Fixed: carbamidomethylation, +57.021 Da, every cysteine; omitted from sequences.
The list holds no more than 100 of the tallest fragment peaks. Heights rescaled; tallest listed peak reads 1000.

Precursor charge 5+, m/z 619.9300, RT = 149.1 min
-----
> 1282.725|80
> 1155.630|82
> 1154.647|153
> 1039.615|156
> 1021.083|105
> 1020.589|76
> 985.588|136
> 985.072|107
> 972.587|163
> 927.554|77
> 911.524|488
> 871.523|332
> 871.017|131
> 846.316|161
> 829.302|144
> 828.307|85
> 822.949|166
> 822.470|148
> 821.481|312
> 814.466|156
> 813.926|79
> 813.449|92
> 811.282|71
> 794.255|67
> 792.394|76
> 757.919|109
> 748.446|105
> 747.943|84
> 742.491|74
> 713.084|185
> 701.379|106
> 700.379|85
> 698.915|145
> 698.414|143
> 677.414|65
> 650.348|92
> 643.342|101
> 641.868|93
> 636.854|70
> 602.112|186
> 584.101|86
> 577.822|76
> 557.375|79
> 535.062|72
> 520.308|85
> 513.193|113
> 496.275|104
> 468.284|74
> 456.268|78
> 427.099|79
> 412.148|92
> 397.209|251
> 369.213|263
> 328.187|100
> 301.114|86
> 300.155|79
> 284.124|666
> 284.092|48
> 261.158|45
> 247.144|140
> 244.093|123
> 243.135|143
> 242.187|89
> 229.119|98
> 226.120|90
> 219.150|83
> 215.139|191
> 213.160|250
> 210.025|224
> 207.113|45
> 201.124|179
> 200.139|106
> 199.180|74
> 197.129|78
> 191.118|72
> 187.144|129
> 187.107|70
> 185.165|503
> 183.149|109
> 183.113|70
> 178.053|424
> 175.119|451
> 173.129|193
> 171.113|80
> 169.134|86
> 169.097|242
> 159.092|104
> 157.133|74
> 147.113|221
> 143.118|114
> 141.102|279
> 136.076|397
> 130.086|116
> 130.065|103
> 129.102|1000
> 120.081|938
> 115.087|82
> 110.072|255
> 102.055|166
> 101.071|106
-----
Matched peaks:
  175.119 y1
  677.414 y5
  814.466 y6
  911.524 y7
  456.268 y7^2
  1039.615 y8
  520.308 y8^2
  1154.647 y9
  577.822 y9^2
  1282.725 y10
  641.868 y10^2
  698.414 y11^2
  747.943 y12^2
  821.481 y13^2
  871.017 y14^2
  927.554 y15^2
  985.072 y16^2
  1020.589 y17^2
  713.084 y18^3
  846.316 b8
  284.092 b3-18
  412.148 b4-18
  513.193 b5-18
  828.307 b8-18
  829.302 b8-17
  102.055 a1
  284.124 int(PAD)
  300.155 int(ADI)
  301.114 int(GDQ)
  328.187 int(DIV)
  397.209 int(IPAD)
  496.275 int(PADIV)
  643.342 int(PADIVF)
  101.071 imm Q
  110.072 imm H
  120.081 imm F
  698.915 y11^2 13C
  748.446 y12^2 13C
  1021.083 y17^2 13C
Candidate peptides:
1) EGDQTSNNIPADIVFVLKDKPHNIFKR (prob. 99%)
Mods: none; Calculated mass: 3094.6200 Da; Matched intensity: 43%; From protein: DnaJ homolog subfamily B member 1 (DNAJB1, P25685); Taxon: Homo sapiens; Residues whose order the peaks leave open: E1-N8, N23-K26

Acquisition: The sample material stems from Homo sapiens. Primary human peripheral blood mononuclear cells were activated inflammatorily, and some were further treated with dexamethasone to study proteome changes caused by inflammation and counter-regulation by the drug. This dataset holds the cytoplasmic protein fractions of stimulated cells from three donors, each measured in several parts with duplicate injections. The sample: material: peripheral blood mononuclear cells; treatment: inflammatory stimulation; extract: cytoplasmic protein fraction; method: Q Exactive, shotgun LC-MS/MS. The proteins underwent trypsin digestion. Fragmentation was carried out by HCD.